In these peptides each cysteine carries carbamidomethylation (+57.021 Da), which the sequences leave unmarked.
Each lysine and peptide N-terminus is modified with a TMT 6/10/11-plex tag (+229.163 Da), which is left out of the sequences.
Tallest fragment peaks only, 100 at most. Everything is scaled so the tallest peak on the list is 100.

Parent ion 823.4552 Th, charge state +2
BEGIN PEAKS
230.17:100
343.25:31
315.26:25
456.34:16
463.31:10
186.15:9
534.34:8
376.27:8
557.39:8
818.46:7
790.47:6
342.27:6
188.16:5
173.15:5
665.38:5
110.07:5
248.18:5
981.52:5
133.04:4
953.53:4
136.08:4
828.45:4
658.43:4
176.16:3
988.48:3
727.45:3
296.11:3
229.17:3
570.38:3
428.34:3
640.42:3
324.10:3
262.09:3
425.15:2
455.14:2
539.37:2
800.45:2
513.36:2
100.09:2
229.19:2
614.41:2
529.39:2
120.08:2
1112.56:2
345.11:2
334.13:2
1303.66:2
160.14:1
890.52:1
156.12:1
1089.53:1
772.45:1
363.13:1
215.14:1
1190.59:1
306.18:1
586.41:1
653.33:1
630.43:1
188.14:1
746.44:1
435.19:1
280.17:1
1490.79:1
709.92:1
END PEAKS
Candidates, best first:
1. ILTTCYMASK (99%)
Mods: only the fixed ones; Chemical formula: C67[13C]8H126N14[15N]2O20S2; Theoretical neutral mass: 1644.8985 Da; Cleavages seen: 9 of 9; Species: Homo sapiens
Fragment matches:
* 230.17 = tag ion
* 343.25 = b1
* 315.26 = a1
* 456.34 = b2
* 463.31 = y2
* 534.34 = y3
* 376.27 = y1
* 557.39 = b3
* 818.46 = b5
* 790.47 = a5
* 665.38 = y4
* 981.52 = b6
* 133.04 = C(cam) immonium
* 953.53 = a6
* 136.08 = Y immonium
* 828.45 = y5
* 658.43 = b4
* 988.48 = y6
* 296.11 = internal CY-CO
* 428.34 = a2
* 640.42 = b4-H2O
* 324.10 = internal CY
* 262.09 = internal TC
* 425.15 = internal TCY
* 455.14 = internal CYM
* 539.37 = b3-H2O
* 800.45 = b5-H2O
* 529.39 = a3
* 1112.56 = b7
* 1303.66 = y9
* 1089.53 = y7
* 363.13 = internal TTC
* 215.14 = internal LT
* 630.43 = a4

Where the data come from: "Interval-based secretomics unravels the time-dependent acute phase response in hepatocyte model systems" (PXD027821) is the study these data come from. Organism(s): Homo sapiens. The peptides result from digestion with trypsin. Source instrument: Q Exactive.